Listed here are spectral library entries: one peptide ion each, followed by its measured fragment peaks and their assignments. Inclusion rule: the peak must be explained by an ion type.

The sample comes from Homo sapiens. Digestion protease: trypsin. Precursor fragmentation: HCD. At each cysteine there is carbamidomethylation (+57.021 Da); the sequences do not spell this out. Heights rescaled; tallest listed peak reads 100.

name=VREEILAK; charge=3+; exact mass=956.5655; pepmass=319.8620
| m/z | intensità % | assegnazione |
| :-: | :-: | :-: |
| 72.082 | 26 | Imm-V |
| 84.045 | 4 | Imm-E-H2O |
| 84.082 | 17 | Imm-K-NH3 |
| 86.097 | 100 | Imm-L/I |
| 101.108 | 2 | Imm-K |
| 102.056 | 5 | Imm-E |
| 112.088 | 2 | Imm-R-NH3 |
| 129.103 | 21 | y1-H2O |
| 130.087 | 15 | y1-NH3 |
| 147.113 | 25 | y1 |
| 157.134 | 3 | int LA-CO |
| 166.121 | 2 | y3++ |
| 185.130 | 1 | int LA |
| 200.140 | 3 | y2-H2O |
| 218.151 | 17 | y2 |
| 239.151 | 6 | b2-NH3 |
| 256.178 | 4 | b2 |
| 257.636 | 1 | b4++ |
| 331.235 | 11 | y3 |
| 357.225 | 2 | a3 |
| 385.220 | 4 | b3 |
| 415.197 | 1 | int REE |
| 429.758 | 1 | y7++ |
| 486.268 | 8 | a4 |
| 514.263 | 23 | b4 |
| 627.349 | 3 | b5 |
Conf.: 99%

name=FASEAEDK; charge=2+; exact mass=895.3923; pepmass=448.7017
| m/z | intensità % | assegnazione |
| :-: | :-: | :-: |
| 84.045 | 3 | Imm-E-H2O |
| 84.082 | 20 | Imm-K-NH3 |
| 88.040 | 2 | Imm-D |
| 101.108 | 2 | Imm-K |
| 102.055 | 3 | Imm-E |
| 120.081 | 100 | Imm-F |
| 129.103 | 16 | y1-H2O |
| 130.087 | 5 | y1-NH3 |
| 147.113 | 10 | y1 |
| 159.077 | 2 | int AS |
| 189.088 | 2 | int SE-CO |
| 191.118 | 37 | a2 |
| 199.072 | 1 | int SE-H2O |
| 201.087 | 3 | int EA |
| 217.082 | 5 | int SE |
| 219.113 | 14 | b2 |
| 244.130 | 2 | y2-H2O |
| 262.140 | 15 | y2 |
| 270.110 | 1 | int ASE-H2O |
| 288.118 | 4 | int ASE |
| 316.115 | 2 | int AED |
| 373.173 | 3 | y3-H2O |
| 391.185 | 3 | y3 |
| 462.221 | 9 | y4 |
| 591.265 | 2 | y5 |
| 678.296 | 16 | y6 |
| 731.324 | 2 | y7-H2O |
| 749.333 | 6 | y7 |
Conf.: 99%

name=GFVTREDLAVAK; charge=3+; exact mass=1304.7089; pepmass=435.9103
| m/z | intensità % | assegnazione |
| :-: | :-: | :-: |
| 101.108 | 3 | Imm-K |
| 102.056 | 8 | Imm-E |
| 112.087 | 3 | Imm-R-NH3 |
| 120.081 | 100 | Imm-F |
| 129.103 | 42 | y1-H2O |
| 130.087 | 19 | y1-NH3 |
| 143.118 | 4 | int AV-CO |
| 147.113 | 31 | y1 |
| 171.113 | 3 | int AV |
| 177.103 | 72 | a2 |
| 200.140 | 6 | y2-H2O |
| 201.124 | 14 | y2-NH3 |
| 205.098 | 15 | b2 |
| 218.151 | 23 | y2 |
| 317.219 | 4 | y3 |
| 388.257 | 4 | y4 |
| 501.340 | 3 | y5 |
| 501.783 | 16 | y9++ |
| 542.313 | 3 | y10-H2O++ |
| 551.319 | 31 | y10++ |
| 884.487 | 11 | y8-NH3 |
Conf.: 99%

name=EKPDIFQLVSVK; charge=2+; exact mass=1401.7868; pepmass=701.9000
| m/z | intensità % | assegnazione |
| :-: | :-: | :-: |
| 101.072 | 8 | Imm-Q |
| 102.056 | 11 | a1 |
| 120.081 | 46 | Imm-F |
| 129.103 | 100 | y1-H2O |
| 130.087 | 20 | y1-NH3 |
| 147.113 | 32 | y1 |
| 240.135 | 46 | b2-H2O |
| 258.146 | 5 | b2 |
| 326.173 | 9 | int PDI |
| 333.215 | 8 | y3 |
| 432.283 | 4 | y4 |
| 545.366 | 5 | y5 |
| 573.334 | 15 | y10++ |
| 714.390 | 6 | int PDIFQL |
| 820.499 | 12 | y7 |
| 933.588 | 6 | y8 |
| 1048.613 | 4 | y9 |
| 1145.659 | 28 | y10 |
Conf.: 99%

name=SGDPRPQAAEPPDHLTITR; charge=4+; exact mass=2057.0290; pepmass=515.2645
| m/z | intensità % | assegnazione |
| :-: | :-: | :-: |
| 145.061 | 32 | b2 |
| 175.120 | 17 | y1 |
| 215.141 | 4 | int LT |
| 226.120 | 5 | int PQ |
| 254.162 | 15 | int PR |
| 260.088 | 19 | b3 |
| 276.164 | 6 | y2 |
| 310.140 | 10 | int PPD |
| 370.726 | 16 | y6++ |
| 476.766 | 19 | y8++ |
| 479.275 | 8 | int PRPQ |
| 490.301 | 28 | y4 |
| 497.236 | 6 | int PQAAE |
| 525.292 | 100 | y9++ |
| 550.309 | 11 | int PRPQA |
| 580.806 | 6 | y10-H2O++ |
| 600.325 | 58 | y16+++ |
| 603.384 | 22 | y5 |
| 621.349 | 15 | int PRPQAA |
| 740.445 | 19 | y6 |
| 855.470 | 10 | y7 |
| 952.523 | 28 | y8 |
| 1049.575 | 14 | y9 |
Conf.: 99%

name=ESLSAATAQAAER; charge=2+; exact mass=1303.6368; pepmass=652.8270
| m/z | intensità % | assegnazione |
| :-: | :-: | :-: |
| 101.072 | 6 | Imm-Q |
| 102.056 | 13 | a1 |
| 159.077 | 8 | int SA |
| 173.093 | 6 | int AT |
| 173.129 | 13 | int SL-CO |
| 175.119 | 34 | y1 |
| 183.113 | 11 | int SL-H2O |
| 189.088 | 10 | a2 |
| 199.072 | 37 | b2-H2O |
| 201.088 | 9 | int AE |
| 201.124 | 17 | int SL |
| 217.082 | 28 | b2 |
| 230.114 | 6 | int SAA |
| 304.161 | 9 | y2 |
| 312.156 | 31 | b3-H2O |
| 330.168 | 6 | b3 |
| 375.196 | 11 | y3 |
| 399.188 | 16 | b4-H2O |
| 400.203 | 5 | y8-H2O++ |
| 446.239 | 17 | y4 |
| 470.226 | 10 | b5-H2O |
| 479.242 | 6 | y10-H2O++ |
| 541.263 | 5 | b6-H2O |
| 557.268 | 5 | y5-NH3 |
| 574.296 | 27 | y5 |
| 645.333 | 44 | y6 |
| 746.380 | 82 | y7 |
| 799.410 | 9 | y8-H2O |
| 800.398 | 5 | y8-NH3 |
| 817.418 | 100 | y8 |
| 870.448 | 5 | y9-H2O |
| 888.456 | 58 | y9 |
| 957.477 | 9 | y10-H2O |
| 975.487 | 73 | y10 |
| 1088.571 | 8 | y11 |
Conf.: 99%